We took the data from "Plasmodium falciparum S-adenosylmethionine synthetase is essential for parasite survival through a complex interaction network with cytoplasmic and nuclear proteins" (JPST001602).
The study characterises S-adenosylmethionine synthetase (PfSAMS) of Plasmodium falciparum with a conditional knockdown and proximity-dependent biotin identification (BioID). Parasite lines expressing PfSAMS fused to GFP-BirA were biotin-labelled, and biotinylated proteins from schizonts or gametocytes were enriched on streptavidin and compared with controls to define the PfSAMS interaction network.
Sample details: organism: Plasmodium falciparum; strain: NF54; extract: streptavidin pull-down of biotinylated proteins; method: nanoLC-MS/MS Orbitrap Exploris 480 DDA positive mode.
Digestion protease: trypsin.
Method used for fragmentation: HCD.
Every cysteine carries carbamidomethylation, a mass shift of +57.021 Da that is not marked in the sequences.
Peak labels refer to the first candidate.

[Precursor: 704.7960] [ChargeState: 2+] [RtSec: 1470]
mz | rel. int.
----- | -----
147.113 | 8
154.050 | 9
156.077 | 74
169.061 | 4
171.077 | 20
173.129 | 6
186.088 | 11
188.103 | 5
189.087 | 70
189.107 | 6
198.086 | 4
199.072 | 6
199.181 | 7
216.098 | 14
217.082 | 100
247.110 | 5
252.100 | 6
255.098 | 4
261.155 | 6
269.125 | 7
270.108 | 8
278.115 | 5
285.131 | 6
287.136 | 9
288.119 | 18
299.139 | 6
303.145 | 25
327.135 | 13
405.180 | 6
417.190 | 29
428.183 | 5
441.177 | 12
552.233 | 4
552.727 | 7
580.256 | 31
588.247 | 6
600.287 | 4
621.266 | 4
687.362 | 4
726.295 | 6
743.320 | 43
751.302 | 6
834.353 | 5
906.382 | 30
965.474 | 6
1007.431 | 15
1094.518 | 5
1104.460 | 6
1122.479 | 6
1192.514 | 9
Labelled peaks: 156.077 = y1, 303.145 = y2, 417.190 = y3, 580.256 = y4, 743.320 = y5, 906.382 = y6, 1007.431 = y7, 1192.514 = y9, 217.082 = b2, 288.119 = b3, 726.295 = y5-NH3, 1104.460 = y8-NH3, 552.233 = y8-H2O(2+), 552.727 = y8-NH3(2+), 588.247 = y9-NH3(2+), 199.072 = b2-H2O, 270.108 = b3-H2O, 189.087 = a2, 186.088 = AN internal, 188.103 = NT-CO internal, 198.086 = NT-H2O internal, 216.098 = NT internal, 269.125 = ANT-H2O internal, 278.115 = YN internal, 287.136 = ANT internal, 299.139 = YY-CO internal, 327.135 = YY internal, 428.183 = TYY internal, 441.177 = YYN internal
Possible sequences: {"SEANTYYYNFH": "near certain"}
Modified residues: none
Precursor error: +3.1 ppm
Share of listed intensity explained: 81%
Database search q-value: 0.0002
Order not shown by the fragments: S1-E2